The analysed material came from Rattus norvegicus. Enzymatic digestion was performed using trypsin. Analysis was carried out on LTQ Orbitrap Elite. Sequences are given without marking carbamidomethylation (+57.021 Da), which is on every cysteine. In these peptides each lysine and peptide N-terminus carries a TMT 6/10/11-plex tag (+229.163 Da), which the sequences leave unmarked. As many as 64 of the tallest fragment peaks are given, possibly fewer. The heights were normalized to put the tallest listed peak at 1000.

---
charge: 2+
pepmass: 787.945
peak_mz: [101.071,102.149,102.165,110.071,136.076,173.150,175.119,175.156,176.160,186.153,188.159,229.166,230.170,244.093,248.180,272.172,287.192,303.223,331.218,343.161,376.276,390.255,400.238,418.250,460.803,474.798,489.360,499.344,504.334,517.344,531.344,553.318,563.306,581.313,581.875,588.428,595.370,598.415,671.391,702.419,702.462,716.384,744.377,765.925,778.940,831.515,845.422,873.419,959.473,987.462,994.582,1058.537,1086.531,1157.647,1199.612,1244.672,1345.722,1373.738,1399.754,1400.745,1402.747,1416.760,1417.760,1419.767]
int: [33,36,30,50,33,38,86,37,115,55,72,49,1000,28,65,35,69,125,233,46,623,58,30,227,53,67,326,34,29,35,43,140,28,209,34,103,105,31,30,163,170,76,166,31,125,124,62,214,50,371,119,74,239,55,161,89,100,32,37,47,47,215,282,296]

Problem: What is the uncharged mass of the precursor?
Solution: Take the m/z, subtract 1.00728, multiply what remains by 2, and you get 1573.875 Da.

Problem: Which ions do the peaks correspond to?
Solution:
136.076,imm(Y)
230.170,tag ion
244.093,int. EN
303.223,a_1
331.218,b_1
343.161,int. ENV
376.276,y_1
390.255,a_2
400.238,b_2-H2O
418.250,b_2
489.360,y_2
553.318,a_3
563.306,b_3-H2O
581.313,b_3
588.428,y_3
716.384,a_4
744.377,b_4
778.940,precursor-H2O++
831.515,y_5
845.422,a_5
873.419,b_5
959.473,a_6
987.462,b_6
994.582,y_6
1058.537,a_7
1086.531,b_7
1157.647,y_7
1199.612,b_8
1244.672,y_8

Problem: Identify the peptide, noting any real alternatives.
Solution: TSYYENVIK
Probability: 0.99
Alternatives: n/a